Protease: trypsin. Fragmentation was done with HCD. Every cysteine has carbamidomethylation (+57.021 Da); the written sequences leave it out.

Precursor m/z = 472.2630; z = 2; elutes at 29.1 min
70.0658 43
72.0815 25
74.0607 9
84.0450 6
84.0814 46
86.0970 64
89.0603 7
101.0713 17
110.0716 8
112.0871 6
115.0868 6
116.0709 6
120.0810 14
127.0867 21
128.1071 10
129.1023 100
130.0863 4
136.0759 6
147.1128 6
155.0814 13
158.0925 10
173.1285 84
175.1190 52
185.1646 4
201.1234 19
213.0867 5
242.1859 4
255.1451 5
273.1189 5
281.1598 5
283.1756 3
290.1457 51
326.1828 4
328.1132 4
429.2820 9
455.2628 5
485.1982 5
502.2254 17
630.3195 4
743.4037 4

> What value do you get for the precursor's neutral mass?
Take the m/z, subtract 1.00728, multiply what remains by 2, and you get 942.511 Da.

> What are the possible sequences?
TVLKPDDR - confident, 99%

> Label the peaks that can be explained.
[(175.12, "y1"), (290.15, "y2"), (502.23, "y4"), (630.32, "y5"), (743.40, "y6"), (201.12, "b2"), (158.09, "y1-NH3"), (273.12, "y2-NH3"), (485.20, "y4-NH3"), (74.06, "a1"), (173.13, "a2"), (213.09, "internal PD"), (242.19, "internal LK"), (328.11, "internal PDD"), (70.07, "imm P"), (72.08, "imm V"), (84.08, "imm K-NH3"), (86.10, "imm L/I"), (112.09, "imm R-NH3")]

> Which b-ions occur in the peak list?
b2.

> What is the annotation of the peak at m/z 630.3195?
m/z: 630.3195 | Ion: y5 | Description: the last 5 residues (KPDDR), charge 1+

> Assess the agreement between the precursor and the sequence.
Error -2.1 ppm vs. calculated m/z 472.2640.

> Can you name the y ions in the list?
y1, y2, y4, y5 and y6.